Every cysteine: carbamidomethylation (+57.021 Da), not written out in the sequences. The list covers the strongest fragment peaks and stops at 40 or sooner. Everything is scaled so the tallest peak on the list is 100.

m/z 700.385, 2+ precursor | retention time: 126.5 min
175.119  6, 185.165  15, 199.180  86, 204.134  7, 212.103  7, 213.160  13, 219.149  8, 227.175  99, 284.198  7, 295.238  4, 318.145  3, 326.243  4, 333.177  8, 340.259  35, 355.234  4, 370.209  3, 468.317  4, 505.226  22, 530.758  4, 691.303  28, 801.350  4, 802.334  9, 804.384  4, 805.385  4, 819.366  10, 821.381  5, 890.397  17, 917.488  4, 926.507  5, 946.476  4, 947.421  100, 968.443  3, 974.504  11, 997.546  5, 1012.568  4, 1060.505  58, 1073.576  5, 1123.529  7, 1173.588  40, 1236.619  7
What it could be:
- LIILGAQWGDEGK (0.99)
Calculated mass: 1398.7507 Da | Explained intensity: 82% | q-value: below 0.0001 | Neutral mass: 1398.755 Da | Order taken from the database: G9-D10, G12-K13
What each peak is:
  204.134 y2
  333.177 y3
  505.226 y5
  691.303 y6
  819.366 y7
  890.397 y8
  947.421 y9
  1060.505 y10
  530.758 y10^2
  1173.588 y11
  227.175 b2
  340.259 b3
  801.350 y7-H2O
  802.334 y7-NH3
  1236.619 b12-NH3
  199.180 a2
  284.198 internal-ILG
  355.234 internal-ILGA
  370.209 internal-LGAQ

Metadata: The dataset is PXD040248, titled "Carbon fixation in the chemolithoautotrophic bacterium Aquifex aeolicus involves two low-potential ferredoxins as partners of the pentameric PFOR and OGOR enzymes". In terms of species, the sample is from Aquifex aeolicus. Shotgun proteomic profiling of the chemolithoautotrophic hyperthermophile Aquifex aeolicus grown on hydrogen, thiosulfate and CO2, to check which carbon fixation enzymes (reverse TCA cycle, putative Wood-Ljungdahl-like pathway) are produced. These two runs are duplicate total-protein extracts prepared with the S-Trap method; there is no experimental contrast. Sample details: strain: VF5; material: cells; medium: SME mineral medium with thiosulfate under H2/CO2; time: late exponential phase; extract: total protein extract (5% SDS), S-Trap digestion. Digestion enzyme: trypsin. The instrument in this experiment was Q Exactive; ions were fragmented by HCD.